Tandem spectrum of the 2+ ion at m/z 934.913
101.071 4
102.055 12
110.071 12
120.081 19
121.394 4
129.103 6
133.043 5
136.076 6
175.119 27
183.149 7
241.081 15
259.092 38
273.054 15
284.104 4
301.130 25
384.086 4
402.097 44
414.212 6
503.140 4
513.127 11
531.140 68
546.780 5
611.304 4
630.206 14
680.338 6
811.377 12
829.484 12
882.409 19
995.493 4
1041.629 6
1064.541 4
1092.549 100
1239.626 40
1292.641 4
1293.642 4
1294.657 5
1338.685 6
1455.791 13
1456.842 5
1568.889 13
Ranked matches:
- C[+39.9949]EEEVFPLAMNYLDR 75%
Peak labels:
102.055	Imm-E
120.081	Imm-F
136.076	Imm-Y
175.119	y1
241.081	EE-H2O internal
259.092	EE internal
273.054	b2
384.086	b3-H2O
402.097	b3
513.127	b4-H2O
531.140	b4
546.780	y9²⁺
611.304	y10-H2O²⁺
630.206	b5
680.338	y5
811.377	y6
882.409	y7
995.493	y8
1092.549	y9
1239.626	y10
1338.685	y11

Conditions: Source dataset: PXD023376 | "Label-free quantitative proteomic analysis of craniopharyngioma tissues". Sample: Homo sapiens. The protein sample was treated with trypsin for digestion. For these measurements the instrument was Q Exactive Plus and fragmentation was done by HCD.